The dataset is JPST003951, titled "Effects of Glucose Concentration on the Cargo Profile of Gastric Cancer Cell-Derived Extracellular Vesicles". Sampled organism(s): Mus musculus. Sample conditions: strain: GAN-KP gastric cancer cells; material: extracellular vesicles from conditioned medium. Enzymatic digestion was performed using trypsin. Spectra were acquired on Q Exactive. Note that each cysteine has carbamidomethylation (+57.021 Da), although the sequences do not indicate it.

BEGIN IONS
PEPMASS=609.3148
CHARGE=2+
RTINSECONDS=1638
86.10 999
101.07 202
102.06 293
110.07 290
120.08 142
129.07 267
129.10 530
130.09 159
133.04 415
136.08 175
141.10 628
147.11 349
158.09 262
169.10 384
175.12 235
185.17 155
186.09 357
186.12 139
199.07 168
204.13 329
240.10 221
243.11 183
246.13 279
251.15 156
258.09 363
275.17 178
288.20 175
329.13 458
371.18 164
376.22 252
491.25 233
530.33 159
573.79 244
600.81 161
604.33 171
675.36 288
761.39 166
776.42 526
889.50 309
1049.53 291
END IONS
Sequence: APCLTALDTAGK
Est. probability: 0.99
Lower-ranked matches: n/a
Elemental formula: C51H88N14O18S; Monoisotopic mass: 1216.6122 Da; Mass error: +2.4 ppm; Intensity explained: 69%; Backbone bonds with an ion: 11 of 11
Marked peaks:
86.10,imm. L/I
101.07,internal AG-28
129.07,internal AG
129.10,y1-18
130.09,y1-17
133.04,imm. C(cam)
141.10,a2
147.11,y1
169.10,b2
186.12,y2-18
204.13,y2
258.09,internal PC
275.17,y3
329.13,b3
371.18,internal PCL
376.22,y4
491.25,y5
573.79,y11^2
604.33,y6
675.36,y7
776.42,y8
889.50,y9
1049.53,y10